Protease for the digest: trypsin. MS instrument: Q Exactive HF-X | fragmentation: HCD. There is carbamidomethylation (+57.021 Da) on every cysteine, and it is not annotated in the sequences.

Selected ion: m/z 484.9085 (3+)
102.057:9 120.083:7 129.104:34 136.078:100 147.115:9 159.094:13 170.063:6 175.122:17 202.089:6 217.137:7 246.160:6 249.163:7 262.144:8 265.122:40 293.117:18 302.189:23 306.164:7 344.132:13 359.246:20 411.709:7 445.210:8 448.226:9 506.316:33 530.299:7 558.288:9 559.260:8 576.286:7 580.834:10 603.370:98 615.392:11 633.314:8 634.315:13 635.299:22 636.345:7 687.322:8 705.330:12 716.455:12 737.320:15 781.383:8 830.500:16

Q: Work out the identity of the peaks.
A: 147.115: y1, 262.144: y2, 448.226: y3, 576.286: y4, 705.330: y5, 635.299: b5, 129.104: y1-18, 559.260: y4-17, 687.322: y5-18, 344.132: internal PMD, 102.057: immonium E, 136.078: immonium Y, 159.094: immonium W

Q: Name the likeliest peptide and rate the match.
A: KYPMDIEQWDK
Confidence in the match: 99%
Other contenders: none

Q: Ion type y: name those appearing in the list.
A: y1, y2, y3, y4 and y5.